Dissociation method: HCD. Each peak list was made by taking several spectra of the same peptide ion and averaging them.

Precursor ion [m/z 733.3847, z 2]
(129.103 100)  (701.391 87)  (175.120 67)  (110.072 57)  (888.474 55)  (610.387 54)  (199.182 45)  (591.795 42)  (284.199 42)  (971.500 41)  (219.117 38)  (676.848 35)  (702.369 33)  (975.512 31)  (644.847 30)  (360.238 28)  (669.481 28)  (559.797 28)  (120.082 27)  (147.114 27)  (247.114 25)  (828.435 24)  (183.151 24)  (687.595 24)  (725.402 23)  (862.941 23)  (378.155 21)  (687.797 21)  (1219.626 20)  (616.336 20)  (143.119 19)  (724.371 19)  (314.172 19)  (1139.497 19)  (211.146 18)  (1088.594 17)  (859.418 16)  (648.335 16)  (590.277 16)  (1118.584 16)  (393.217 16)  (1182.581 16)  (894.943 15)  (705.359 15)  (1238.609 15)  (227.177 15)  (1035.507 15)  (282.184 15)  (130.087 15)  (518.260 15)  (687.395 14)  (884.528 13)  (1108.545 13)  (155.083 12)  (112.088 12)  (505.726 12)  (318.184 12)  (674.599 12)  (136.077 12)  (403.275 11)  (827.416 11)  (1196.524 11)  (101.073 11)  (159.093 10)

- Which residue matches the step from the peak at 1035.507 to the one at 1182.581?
  The difference is 147.074, which corresponds to phenylalanine (F), residue mass 147.068.

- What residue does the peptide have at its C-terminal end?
  It is arginine (R).

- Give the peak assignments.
  110.072: imm(H)
112.088: imm(R-NH3)
120.082: imm(F)
136.077: imm(Y)
143.119: a2
175.120: y1
284.199: b3
318.184: int. GLF
360.238: y3
518.260: y8²⁺
559.797: y9-CH4SO²⁺
591.795: y9²⁺
610.387: y5
616.336: y10-CH4SO²⁺
644.847: y11-CH4SO²⁺
648.335: y10²⁺
676.848: y11²⁺
701.391: parent-CH4SO²⁺
888.474: y7
971.500: y8-CH4SO
1035.507: y8
1118.584: y9-CH4SO
1182.581: y9

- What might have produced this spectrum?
  IGLFM(ox)YDHLGKR - confident

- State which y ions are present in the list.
  y1, y3, y5, y7, y8, y9, y10 and y11.

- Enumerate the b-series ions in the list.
  b3.